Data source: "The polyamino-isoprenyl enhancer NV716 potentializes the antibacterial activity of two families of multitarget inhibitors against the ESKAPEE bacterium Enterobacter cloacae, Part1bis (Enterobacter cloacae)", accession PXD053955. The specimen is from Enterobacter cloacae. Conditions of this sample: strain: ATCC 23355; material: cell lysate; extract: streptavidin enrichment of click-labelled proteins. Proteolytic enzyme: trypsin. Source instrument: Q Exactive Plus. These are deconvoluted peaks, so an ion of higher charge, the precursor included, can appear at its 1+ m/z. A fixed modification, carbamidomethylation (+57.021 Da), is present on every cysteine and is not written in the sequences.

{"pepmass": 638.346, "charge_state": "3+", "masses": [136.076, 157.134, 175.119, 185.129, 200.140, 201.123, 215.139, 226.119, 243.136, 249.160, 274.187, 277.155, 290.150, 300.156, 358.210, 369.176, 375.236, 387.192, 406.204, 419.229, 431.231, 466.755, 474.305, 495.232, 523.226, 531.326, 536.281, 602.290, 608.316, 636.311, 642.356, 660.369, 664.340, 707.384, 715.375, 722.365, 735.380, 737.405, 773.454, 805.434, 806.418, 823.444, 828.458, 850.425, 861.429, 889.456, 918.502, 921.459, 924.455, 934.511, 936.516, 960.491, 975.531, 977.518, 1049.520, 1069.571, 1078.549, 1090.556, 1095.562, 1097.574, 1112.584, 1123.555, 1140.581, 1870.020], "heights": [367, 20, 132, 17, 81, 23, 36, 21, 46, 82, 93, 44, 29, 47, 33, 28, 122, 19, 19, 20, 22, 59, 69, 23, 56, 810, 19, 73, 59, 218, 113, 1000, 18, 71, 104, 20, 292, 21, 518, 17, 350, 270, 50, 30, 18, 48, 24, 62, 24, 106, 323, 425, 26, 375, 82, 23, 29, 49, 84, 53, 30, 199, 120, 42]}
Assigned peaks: 175.119 is y1 +R, 274.187 is y2 +V, 375.236 is y3 +T, 474.305 is y4 +V, 531.326 is y5 +G, 660.369 is y6 +E, 773.454 is y7 +L, 936.516 is y8 +Y, 523.226 is b5, 636.311 is b6 +L, 735.380 is b7 +V, 806.418 is b8 +A, 977.518 is b9 +K(carb), 1140.581 is b10 +Y, 358.210 is y3-NH3, 642.356 is y6-H2O, 918.502 is y8-H2O, 960.491 is b9-NH3, 1123.555 is b10-NH3, 495.232 is a5, 608.316 is a6, 707.384 is a7, 1112.584 is a10, 201.123 is internal VT, 215.139 is internal LE-CO, 243.136 is internal LE, 249.160 is internal YL-CO, 277.155 is internal YL, 300.156 is internal LEG, 387.192 is internal EGVT, 406.204 is internal AK(carb)Y, 136.076 is immonium Y
Putative peptide: AGQEHLVAK(carb)YLEGVTVR, high, 90%
Elemental formula: C84H137N25O26
Explained intensity: 80%
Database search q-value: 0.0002
Observed mass: 1912.016 Da